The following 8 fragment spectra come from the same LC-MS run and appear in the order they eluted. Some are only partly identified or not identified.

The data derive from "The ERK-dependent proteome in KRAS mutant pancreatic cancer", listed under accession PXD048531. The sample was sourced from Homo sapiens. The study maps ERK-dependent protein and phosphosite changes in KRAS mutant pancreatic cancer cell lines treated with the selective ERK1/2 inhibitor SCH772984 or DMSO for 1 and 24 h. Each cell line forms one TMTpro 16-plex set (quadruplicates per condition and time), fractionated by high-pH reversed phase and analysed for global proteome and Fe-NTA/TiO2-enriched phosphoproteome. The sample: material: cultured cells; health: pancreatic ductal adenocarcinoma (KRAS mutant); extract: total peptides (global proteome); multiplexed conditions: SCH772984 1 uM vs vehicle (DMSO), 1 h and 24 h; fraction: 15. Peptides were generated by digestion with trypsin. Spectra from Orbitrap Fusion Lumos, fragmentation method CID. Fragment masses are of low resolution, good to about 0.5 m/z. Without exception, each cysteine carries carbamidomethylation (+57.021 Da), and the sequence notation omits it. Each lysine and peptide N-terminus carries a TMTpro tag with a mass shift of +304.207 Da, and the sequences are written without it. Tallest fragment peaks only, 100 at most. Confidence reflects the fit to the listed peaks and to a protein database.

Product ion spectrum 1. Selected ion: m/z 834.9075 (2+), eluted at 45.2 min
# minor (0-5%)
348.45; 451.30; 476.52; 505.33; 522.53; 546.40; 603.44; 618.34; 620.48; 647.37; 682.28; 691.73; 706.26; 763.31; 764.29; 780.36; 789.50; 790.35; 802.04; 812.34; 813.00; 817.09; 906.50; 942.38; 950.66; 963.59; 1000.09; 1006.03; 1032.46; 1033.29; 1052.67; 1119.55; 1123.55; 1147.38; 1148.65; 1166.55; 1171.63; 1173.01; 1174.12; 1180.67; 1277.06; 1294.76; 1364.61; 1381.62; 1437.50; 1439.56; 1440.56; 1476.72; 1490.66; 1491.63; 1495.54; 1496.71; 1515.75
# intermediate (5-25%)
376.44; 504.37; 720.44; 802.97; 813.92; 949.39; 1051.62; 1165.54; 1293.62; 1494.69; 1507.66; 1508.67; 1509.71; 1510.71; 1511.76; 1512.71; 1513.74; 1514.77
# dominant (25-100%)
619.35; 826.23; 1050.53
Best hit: AQN(+0.98)TWGCGNSLR (99%)
Marked peaks:
  376.44 b1
  504.37 b2
  505.33 b2 M+1
  546.40 y5
  619.35 b3
  620.48 b3 M+1
  720.44 b4
  763.31 y7
  764.29 y7 M+1
  826.23 prec-H2O++
  906.50 b5
  949.39 y8
  963.59 b6
  1050.53 y9
  1051.62 y9 M+1
  1123.55 b7
  1148.65 y10-NH3
  1165.54 y10
  1166.55 y10 M+1
  1293.62 y11
  1364.61 b10-NH3
  1381.62 b10
  1494.69 b11
  1495.54 b11 M+1

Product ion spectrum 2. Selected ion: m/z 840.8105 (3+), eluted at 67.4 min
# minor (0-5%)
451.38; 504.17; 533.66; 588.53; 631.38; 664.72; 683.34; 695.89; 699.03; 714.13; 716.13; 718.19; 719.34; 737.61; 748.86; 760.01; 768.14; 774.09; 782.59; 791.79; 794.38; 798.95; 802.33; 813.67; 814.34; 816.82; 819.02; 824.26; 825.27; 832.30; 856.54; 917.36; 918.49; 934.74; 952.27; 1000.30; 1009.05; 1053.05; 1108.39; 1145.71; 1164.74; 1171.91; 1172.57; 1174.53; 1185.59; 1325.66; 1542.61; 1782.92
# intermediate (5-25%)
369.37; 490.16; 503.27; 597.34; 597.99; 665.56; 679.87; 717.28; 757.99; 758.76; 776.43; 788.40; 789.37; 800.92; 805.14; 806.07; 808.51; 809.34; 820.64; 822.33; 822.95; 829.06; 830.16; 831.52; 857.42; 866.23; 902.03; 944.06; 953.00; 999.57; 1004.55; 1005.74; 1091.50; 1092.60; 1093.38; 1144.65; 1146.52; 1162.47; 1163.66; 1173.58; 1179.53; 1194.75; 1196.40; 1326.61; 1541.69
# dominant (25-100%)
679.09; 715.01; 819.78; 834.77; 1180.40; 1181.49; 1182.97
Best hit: KLQSQYASSEATISQLR at M+2 (40%); KLQSQ(+0.98)YASSEATISQLR at M+1 (30%); KLQ(+0.98)SQYASSEATISQLR at M+1 (25%)
The extra dalton could be deamidation or an isotope peak.
Marked peaks under the best match:
  490.16 b3++
  503.27 y4
  679.09 b6++
  717.28 y6
  737.61 b1
  757.99 b8++
  788.40 y7
  866.23 b10++
  917.36 y8
  952.27 b12++
  999.57 b13-H2O++
  1004.55 y9
  1091.50 y10
  1162.47 y11
  1163.66 b16-H2O++
  1325.66 y12

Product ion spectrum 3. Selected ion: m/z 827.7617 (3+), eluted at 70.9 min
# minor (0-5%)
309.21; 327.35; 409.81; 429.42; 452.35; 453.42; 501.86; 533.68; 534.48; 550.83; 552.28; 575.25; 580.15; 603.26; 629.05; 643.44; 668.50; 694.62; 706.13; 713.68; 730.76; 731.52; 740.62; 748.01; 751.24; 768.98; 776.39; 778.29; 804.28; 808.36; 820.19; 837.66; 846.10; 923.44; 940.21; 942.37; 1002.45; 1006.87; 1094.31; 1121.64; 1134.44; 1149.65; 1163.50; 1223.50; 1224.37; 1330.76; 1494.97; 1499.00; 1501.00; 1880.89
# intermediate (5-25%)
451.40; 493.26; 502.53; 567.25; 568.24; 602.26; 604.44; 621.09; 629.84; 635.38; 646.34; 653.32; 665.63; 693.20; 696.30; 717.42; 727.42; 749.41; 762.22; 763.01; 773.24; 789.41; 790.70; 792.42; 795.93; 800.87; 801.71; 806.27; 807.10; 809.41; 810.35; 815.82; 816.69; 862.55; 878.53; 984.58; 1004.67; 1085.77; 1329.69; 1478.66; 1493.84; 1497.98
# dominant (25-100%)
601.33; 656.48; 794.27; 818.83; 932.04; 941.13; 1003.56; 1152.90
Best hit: GAAAAATGQPGTAPAGTPGAPPLAGM(+15.99) (75%); GAAAAATGQPGTAPAGTPGAP(+15.99)PLAGM (5%); GAAAAATGQPGTAPAGTPGAPP(+15.99)LAGM (5%)
The site of the modification is ambiguous.
Marked peaks under the best match:
  601.33 y6
  602.26 y6 M+1
  646.34 b5
  656.48 b13-H2O++
  665.63 b13++
  717.42 b6
  749.41 b15++
  768.98 b16-H2O++
  809.41 y9-NH3
  932.04 b20-H2O++
  941.13 b20++
  984.58 y11
  1003.56 b9
  1004.67 b9 M+1
  1149.65 b25-H2O++
  1329.69 b13
  1330.76 b13 M+1
  1478.66 y17

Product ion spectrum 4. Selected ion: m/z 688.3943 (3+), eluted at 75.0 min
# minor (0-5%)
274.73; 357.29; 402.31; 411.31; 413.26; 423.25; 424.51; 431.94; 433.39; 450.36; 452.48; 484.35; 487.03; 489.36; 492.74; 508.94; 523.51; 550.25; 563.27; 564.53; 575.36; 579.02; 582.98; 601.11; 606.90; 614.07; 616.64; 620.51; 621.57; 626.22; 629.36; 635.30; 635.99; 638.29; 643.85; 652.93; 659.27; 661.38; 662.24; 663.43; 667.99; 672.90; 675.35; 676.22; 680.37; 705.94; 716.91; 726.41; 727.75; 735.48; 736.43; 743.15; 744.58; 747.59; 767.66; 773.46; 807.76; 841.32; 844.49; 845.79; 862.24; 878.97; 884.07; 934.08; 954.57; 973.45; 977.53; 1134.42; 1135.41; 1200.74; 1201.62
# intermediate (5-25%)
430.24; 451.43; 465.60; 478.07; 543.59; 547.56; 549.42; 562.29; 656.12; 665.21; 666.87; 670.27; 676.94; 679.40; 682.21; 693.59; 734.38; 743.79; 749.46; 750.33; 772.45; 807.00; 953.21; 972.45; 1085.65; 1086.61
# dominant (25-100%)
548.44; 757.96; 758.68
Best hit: QEPISIIDQGEPK at M+1 (99%)
Marked peaks:
  451.43 y1
  489.36 y6++
  543.59 b7++
  548.44 y2
  549.42 y2 M+1
  562.29 b2
  563.27 b2 M+1
  656.12 b9-H2O++
  665.21 b9++
  693.59 b10++ or y10-H2O++
  734.38 y4
  735.48 y4 M+1
  757.96 b11++
  772.45 b4
  773.46 b4 M+1
  972.45 b6
  973.45 b6 M+1
  977.53 y6
  1085.65 b7
  1086.61 b7 M+1
  1200.74 b8
  1201.62 b8 M+1

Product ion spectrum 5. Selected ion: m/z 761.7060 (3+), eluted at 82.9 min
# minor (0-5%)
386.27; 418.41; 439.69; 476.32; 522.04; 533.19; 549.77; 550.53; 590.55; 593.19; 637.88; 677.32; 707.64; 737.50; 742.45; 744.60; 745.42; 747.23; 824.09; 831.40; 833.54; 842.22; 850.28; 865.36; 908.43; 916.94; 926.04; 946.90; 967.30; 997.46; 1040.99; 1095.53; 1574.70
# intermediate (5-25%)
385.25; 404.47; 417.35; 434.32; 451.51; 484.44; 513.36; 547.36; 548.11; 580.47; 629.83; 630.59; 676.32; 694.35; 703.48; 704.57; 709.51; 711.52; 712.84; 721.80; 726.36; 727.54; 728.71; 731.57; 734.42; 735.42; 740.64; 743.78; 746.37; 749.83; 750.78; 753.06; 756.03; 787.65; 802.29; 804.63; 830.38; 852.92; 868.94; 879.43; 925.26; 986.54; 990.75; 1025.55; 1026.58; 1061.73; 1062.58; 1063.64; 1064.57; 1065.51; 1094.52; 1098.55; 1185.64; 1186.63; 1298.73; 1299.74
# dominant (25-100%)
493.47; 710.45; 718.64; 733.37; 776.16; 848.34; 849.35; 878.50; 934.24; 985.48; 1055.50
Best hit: ELYPAFCIHN(+0.98)GGSDLER (99%)
Marked peaks:
  417.35 y3
  418.41 y3 M+1
  434.32 b1
  484.44 y9-H2O++
  493.47 y9++
  513.36 b6++
  547.36 b2
  549.77 y10++
  629.83 y11++
  676.32 y6
  703.48 y12++
  710.45 b3
  711.52 b3 M+1
  718.64 b9++
  733.37 y7
  734.42 y7 M+1
  756.03 prec-H2O+++
  776.16 b10++
  787.65 y14++
  804.63 b11++
  830.38 y8-H2O
  848.34 y8
  849.35 y8 M+1
  868.94 y15++
  878.50 b5
  879.43 b5 M+1
  934.24 b14++
  985.48 y9
  986.54 y9 M+1
  990.75 b15++
  1025.55 b6
  1026.58 b6 M+1
  1055.50 b16++
  1098.55 y10
  1185.64 b7
  1186.63 b7 M+1
  1298.73 b8
  1299.74 b8 M+1

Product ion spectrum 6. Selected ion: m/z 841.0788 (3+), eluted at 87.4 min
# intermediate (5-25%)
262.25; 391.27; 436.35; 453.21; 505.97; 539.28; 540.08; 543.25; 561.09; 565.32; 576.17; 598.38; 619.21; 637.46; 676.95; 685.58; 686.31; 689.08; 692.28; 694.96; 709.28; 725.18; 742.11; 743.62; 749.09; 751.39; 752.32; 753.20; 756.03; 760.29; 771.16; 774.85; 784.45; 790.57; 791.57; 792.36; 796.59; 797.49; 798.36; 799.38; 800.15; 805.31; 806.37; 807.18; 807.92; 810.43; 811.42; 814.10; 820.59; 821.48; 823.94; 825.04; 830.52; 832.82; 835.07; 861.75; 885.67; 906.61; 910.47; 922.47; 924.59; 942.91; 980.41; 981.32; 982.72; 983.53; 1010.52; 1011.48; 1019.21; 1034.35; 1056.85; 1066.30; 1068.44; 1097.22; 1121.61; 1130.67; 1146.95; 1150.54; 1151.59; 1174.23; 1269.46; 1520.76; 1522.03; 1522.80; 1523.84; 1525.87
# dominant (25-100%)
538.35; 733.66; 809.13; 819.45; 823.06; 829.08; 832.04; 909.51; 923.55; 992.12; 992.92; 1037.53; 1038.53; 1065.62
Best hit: MEGSTISSN(+0.98)GTLGAASNVFESR at M+1 (90%)
Marked peaks:
  262.25 y2
  391.27 y3
  436.35 b1
  538.35 y4
  539.28 y4 M+1
  565.32 b2
  637.46 y5
  676.95 b11-H2O++
  686.31 b11++
  709.28 b4
  733.66 b12-H2O++
  751.39 y6
  752.32 y6 M+1
  756.03 y15++
  771.16 b13++
  790.57 y16-H2O++
  797.49 b14-H2O++
  799.38 y16++
  806.37 b14++
  810.43 b5
  811.42 b5 M+1
  835.07 prec-H2O+++
  885.67 b16++
  906.61 y18++
  909.51 y8
  910.47 y8 M+1
  923.55 b6
  924.59 b6 M+1
  980.41 y9
  981.32 y9 M+1
  992.12 b18++
  1010.52 b7
  1011.48 b7 M+1
  1037.53 y10
  1038.53 y10 M+1
  1065.62 b19++
  1150.54 y11
  1151.59 y11 M+1
  1522.80 b13-H2O

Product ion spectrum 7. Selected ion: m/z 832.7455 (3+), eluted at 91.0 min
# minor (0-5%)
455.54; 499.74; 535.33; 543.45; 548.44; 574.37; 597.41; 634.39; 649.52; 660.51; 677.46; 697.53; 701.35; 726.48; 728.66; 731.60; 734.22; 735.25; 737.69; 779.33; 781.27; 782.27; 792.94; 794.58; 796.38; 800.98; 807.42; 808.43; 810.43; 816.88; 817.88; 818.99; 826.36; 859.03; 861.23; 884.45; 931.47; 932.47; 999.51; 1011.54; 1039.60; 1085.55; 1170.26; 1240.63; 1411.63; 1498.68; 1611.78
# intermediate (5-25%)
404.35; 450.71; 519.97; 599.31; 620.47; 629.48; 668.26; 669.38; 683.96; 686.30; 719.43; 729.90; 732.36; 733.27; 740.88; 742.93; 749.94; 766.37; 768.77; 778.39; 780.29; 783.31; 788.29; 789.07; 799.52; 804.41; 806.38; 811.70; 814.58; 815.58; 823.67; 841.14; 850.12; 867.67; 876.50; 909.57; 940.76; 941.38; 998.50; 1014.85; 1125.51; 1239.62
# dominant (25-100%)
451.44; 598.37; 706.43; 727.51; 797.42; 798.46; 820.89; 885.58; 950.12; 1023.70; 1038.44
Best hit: VMNMEESNN(+0.98)GSLSAEFK (90%)
Marked peaks:
  404.35 b1
  451.44 y1
  535.33 b2
  598.37 y2
  599.31 y2 M+1
  629.48 y9++
  649.52 b3
  706.43 b10++
  727.51 y3
  728.66 y3 M+1
  729.90 y11++
  740.88 b11-H2O++
  749.94 b11++
  780.29 b4
  781.27 b4 M+1
  794.58 y12++
  797.42 b12-H2O++
  806.38 b12++
  841.14 b13-H2O++
  850.12 b13++ or y13-H2O++
  859.03 y13++
  867.67 y5-H2O
  876.50 b14-H2O++
  885.58 y5
  909.57 b5
  950.12 b15++
  998.50 y6
  999.51 y6 M+1
  1014.85 b16-H2O++
  1023.70 b16++
  1038.44 b6
  1039.60 b6 M+1
  1085.55 y7
  1125.51 b7
  1239.62 b8
  1240.63 b8 M+1
  1411.63 b10
  1498.68 b11
  1611.78 b12

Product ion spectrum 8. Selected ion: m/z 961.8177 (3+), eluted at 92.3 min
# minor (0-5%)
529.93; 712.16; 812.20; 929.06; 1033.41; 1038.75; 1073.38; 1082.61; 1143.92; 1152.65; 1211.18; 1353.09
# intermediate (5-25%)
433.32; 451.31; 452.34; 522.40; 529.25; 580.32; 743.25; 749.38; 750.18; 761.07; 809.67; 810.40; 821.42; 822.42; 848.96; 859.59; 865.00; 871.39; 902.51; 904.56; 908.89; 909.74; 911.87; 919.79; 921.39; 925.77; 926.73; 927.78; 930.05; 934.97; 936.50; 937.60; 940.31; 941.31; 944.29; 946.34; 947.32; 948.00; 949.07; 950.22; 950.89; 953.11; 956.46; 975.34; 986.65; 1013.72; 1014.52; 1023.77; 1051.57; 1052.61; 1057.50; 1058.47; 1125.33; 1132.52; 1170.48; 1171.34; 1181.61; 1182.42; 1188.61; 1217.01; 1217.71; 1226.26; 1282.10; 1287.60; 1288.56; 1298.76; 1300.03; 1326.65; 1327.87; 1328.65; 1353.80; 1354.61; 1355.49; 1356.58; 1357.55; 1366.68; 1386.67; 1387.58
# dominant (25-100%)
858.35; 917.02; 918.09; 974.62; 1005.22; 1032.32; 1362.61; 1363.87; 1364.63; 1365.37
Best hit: QFYDQALQQAVVDDDANNAK with a sodium ion in place of a proton (+21.982 Da) (unlocalised) (90%)
Marked peaks:
  433.32 b1 or y1-H2O
  451.31 y1
  522.40 y2
  580.32 b2
  749.38 b10++
  821.42 y5
  822.42 y5 M+1
  858.35 b4
  917.02 b13++
  936.50 y6
  937.60 y6 M+1
  974.62 b14++
  1013.72 y16++
  1032.32 b15++
  1051.57 y7
  1052.61 y7 M+1
  1057.50 b6
  1181.61 b18++
  1188.61 y8
  1217.01 b19++ or y19-H2O++
  1226.26 y19++
  1287.60 y9
  1288.56 y9 M+1
  1298.76 b8
  1386.67 y10
  1387.58 y10 M+1